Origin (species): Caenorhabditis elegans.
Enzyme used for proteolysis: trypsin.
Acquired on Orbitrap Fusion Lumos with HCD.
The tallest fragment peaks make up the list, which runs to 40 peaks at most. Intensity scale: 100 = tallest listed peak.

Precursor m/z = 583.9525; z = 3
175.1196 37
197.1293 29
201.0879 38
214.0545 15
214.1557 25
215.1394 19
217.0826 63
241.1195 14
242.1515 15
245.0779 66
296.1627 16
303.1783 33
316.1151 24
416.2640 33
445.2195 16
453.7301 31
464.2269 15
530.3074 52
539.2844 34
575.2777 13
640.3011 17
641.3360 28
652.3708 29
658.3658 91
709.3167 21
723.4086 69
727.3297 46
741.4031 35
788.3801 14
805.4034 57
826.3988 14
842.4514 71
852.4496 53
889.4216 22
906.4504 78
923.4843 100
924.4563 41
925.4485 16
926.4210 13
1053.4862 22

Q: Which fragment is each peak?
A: 175.1196 = y1 +R, 303.1783 = y2 +Q, 416.2640 = y3 +L, 530.3074 = y4 +N, 658.3658 = y5 +Q, 805.4034 = y6 +M[Oxidation], 906.4504 = y7 +T, 453.7301 = y7^2, 242.1515 = b2 +QL, 641.3360 = y5-NH3, 741.4031 = y6-CH4SO, 788.3801 = y6-NH3, 842.4514 = y7-CH4SO, 889.4216 = y7-NH3, 445.2195 = y7-NH3^2, 296.1627 = b3-NH3, 640.3011 = b6-H2O, 727.3297 = b7-H2O, 826.3988 = b8-H2O, 214.1557 = a2, 201.0879 = int. AE, 217.0826 = int. ES

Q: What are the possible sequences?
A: QLAESESVTM[Oxidation]QNLQR
Confidence in the match: 0.99